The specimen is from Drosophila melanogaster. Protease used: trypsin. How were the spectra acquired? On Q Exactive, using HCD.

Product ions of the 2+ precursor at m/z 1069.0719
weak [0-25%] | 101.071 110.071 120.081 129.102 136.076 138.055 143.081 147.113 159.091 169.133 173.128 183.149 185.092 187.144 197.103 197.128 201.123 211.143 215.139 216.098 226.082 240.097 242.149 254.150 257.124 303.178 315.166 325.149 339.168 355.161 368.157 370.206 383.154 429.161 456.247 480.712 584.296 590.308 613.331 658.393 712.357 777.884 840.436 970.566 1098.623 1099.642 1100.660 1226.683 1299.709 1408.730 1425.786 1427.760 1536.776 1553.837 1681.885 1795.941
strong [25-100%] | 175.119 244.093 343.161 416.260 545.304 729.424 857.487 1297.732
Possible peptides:
* NEVIQQQAQQLQALELQR (almost certain)
Modifications: none
Elemental formula: C90H153N29O31
Precursor error: +0.2 ppm
Explained intensity: 66%
Protein: Aluminum tubes, isoform G (alt, Q960Y8)
Position in protein: 473-490
Taxon: Drosophila melanogaster
Precursor neutral mass: 2136.129 Da
Fragment annotation: 101.071 [immonium Q] | 175.119 [y1] | 216.098 [a2] | 226.082 [b2-H2O] | 242.149 [int(IQ)] | 244.093 [b2] | 257.124 [int(QQ)] | 303.178 [y2] | 315.166 [a3] | 325.149 [b3-H2O] | 343.161 [b3] | 370.206 [int(IQQ)] | 416.260 [y3] | 456.247 [b4] | 545.304 [y4] | 584.296 [b5] | 658.393 [y5] | 712.357 [b6] | 729.424 [y6] | 840.436 [b7] | 857.487 [y7] | 970.566 [y8] | 1098.623 [y9] | 1226.683 [y10] | 1297.732 [y11] | 1408.730 [b12] | 1425.786 [y12] | 1553.837 [y13] | 1681.885 [y14]